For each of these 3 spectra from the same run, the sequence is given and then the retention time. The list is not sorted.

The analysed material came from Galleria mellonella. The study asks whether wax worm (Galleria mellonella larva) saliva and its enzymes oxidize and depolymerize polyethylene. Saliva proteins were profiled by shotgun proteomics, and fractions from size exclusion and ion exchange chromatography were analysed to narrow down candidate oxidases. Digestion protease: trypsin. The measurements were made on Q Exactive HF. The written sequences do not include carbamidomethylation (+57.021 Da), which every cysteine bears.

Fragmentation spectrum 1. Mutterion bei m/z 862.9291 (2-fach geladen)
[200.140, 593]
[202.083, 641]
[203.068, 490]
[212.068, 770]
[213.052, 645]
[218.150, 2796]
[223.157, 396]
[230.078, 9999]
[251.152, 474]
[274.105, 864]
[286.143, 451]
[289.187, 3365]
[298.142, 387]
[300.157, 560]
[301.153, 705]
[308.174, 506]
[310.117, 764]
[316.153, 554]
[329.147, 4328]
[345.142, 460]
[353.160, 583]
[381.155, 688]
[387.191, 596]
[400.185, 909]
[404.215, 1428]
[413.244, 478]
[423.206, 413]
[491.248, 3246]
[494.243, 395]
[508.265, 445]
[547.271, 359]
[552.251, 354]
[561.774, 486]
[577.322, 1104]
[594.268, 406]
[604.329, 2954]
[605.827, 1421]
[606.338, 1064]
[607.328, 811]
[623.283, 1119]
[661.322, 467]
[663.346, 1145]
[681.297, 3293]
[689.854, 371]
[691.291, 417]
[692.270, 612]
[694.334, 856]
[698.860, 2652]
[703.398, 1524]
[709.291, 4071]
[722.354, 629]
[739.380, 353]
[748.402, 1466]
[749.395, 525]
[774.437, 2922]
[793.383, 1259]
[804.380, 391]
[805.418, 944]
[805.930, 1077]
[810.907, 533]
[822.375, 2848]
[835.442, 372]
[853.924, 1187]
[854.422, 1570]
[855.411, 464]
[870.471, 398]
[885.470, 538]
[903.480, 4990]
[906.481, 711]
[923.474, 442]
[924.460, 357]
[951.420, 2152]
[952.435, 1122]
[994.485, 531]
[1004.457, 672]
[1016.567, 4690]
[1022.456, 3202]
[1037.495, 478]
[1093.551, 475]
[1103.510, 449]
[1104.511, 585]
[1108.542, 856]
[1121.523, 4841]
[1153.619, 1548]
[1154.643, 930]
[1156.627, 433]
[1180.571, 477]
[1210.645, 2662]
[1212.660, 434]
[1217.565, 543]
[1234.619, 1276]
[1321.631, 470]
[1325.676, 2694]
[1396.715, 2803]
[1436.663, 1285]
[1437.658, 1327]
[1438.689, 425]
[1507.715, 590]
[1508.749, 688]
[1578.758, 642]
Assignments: 218.150 (y2), 289.187 (y3), 404.215 (y4), 491.248 (y5), 604.329 (y6), 703.398 (y7), 774.437 (y8), 903.480 (y9), 1016.567 (y10), 1153.619 (y11), 577.322 (y11++), 1210.645 (y12), 605.827 (y12++), 1325.676 (y13), 663.346 (y13++), 1396.715 (y14), 698.860 (y14++), 748.402 (y15++), 805.418 (y16++), 230.078 (b2), 329.147 (b3), 400.185 (b4), 709.291 (b7), 822.375 (b8), 951.420 (b9), 1022.456 (b10), 1121.523 (b11), 1234.619 (b12), 1321.631 (b13), 661.322 (b13++), 1436.663 (b14), 1507.715 (b15), 1578.758 (b16), 200.140 (y2-H2O), 387.191 (y4-NH3), 885.470 (y9-H2O), 689.854 (y14-H2O++), 739.380 (y15-H2O++), 212.068 (b2-H2O), 213.052 (b2-NH3), 691.291 (b7-H2O), 692.270 (b7-NH3), 1004.457 (b10-H2O), 1103.510 (b11-H2O), 1104.511 (b11-NH3), 202.083 (a2), 301.153 (a3), 681.297 (a7), 853.924 (parent-H2O++), 854.422 (parent-NH3++), 203.068 (int SD), 223.157 (int HI-CO), 251.152 (int HI), 274.105 (int SDA), 286.143 (int VAN(deam)), 298.142 (int LSD-H2O), 300.157 (int EAV), 308.174 (int GHI), 310.117 (int N(deam)GH), 316.153 (int LSD), 345.142 (int SDAA), 381.155 (int AN(deam)GH), 1437.658 (b14 M+1)
Sequences that fit:
1. DNVAN(deam)GHIEAVLSDAAK: confident
tR = 39.0 min

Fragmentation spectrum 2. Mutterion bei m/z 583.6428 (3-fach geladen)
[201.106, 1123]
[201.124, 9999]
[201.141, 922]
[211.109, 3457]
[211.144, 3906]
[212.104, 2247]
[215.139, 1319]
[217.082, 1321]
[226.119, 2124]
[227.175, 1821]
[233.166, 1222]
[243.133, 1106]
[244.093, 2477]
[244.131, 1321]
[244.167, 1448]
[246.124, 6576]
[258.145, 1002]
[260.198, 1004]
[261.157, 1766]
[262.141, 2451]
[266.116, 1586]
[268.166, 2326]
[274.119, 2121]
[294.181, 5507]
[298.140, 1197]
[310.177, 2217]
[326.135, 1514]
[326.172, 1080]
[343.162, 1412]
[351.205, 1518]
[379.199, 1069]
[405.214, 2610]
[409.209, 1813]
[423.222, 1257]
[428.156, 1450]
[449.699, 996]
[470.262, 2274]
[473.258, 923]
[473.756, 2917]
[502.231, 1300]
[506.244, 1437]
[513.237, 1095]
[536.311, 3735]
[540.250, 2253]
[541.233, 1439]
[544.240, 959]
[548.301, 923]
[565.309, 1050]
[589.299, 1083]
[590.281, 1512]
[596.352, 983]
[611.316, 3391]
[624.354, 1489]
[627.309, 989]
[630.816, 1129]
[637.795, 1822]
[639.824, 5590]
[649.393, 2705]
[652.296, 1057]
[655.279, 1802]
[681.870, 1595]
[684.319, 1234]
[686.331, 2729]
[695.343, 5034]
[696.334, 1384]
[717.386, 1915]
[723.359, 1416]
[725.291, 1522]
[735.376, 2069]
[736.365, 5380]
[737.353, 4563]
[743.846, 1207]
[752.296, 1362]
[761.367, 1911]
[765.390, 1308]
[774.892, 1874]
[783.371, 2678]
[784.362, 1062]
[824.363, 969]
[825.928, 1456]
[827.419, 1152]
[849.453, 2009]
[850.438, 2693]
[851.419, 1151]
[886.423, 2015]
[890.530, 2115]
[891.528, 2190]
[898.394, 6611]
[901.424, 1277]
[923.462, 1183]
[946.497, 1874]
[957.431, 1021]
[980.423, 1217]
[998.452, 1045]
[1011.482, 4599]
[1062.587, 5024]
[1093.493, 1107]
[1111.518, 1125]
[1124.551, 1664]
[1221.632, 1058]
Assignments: 294.181 (y2), 423.222 (y3), 536.311 (y4), 649.393 (y5), 890.530 (y8), 1062.587 (y10), 624.354 (y12++), 681.870 (y13++), 717.386 (y14++), 774.892 (y15++), 201.124 (b2), 405.214 (y3-H2O), 298.140 (b3-H2O), 541.233 (b6-H2O), 898.394 (b10-H2O), 449.699 (b10-H2O++), 244.093 (int ADG), 891.528 (y8 M+1)
Sequences that fit:
1. VTDADGKGN(deam)GAIIIEFK: fairly confident
tR = 37.3 min

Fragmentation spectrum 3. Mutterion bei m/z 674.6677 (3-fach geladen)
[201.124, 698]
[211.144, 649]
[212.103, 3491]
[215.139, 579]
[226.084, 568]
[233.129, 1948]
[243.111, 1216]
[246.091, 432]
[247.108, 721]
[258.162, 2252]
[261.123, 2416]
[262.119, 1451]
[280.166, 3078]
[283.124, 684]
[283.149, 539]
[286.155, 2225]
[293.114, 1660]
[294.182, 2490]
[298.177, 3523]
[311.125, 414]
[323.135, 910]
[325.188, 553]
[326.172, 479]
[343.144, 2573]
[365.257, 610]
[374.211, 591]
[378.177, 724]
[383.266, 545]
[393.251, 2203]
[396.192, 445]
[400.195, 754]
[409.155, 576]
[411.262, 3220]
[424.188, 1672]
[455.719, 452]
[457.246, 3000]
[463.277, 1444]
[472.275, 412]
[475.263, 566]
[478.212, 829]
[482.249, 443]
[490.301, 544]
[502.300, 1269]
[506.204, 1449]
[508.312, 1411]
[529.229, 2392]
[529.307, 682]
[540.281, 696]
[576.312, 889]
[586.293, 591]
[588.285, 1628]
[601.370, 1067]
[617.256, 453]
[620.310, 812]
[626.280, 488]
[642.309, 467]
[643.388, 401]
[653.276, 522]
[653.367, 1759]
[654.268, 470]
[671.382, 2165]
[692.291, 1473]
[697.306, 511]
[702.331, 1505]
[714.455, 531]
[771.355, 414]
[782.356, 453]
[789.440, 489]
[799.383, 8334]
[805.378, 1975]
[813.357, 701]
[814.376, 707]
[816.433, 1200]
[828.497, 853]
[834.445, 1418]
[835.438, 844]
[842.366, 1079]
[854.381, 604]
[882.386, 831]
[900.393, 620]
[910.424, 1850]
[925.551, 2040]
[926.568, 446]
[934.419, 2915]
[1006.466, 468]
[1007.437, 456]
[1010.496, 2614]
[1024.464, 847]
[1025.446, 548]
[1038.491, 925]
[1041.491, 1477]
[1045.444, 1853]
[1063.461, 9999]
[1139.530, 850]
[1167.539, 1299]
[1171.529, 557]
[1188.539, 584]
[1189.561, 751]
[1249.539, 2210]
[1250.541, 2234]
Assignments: 294.182 (y2), 457.246 (y3), 588.285 (y4), 702.331 (y5), 799.383 (y6), 400.195 (y6++), 1041.491 (y8), 1188.539 (y9), 298.177 (b3), 411.262 (b4), 508.312 (b5), 671.382 (b6), 834.445 (b7), 782.356 (y6-NH3), 910.424 (y7-NH3), 455.719 (y7-NH3++), 1024.464 (y8-NH3), 1171.529 (y9-NH3), 280.166 (b3-H2O), 393.251 (b4-H2O), 490.301 (b5-H2O), 653.367 (b6-H2O), 816.433 (b7-H2O), 383.266 (a4), 643.388 (a6), 343.144 (int PNM), 374.211 (int LPY), 409.155 (int NMY), 424.188 (int PYY), 653.276 (int PNMYF), 813.357 (int PYYFNQ)
Sequences that fit:
1. PVTLPYYFNQPNMYFK: confident
tR = 62.4 min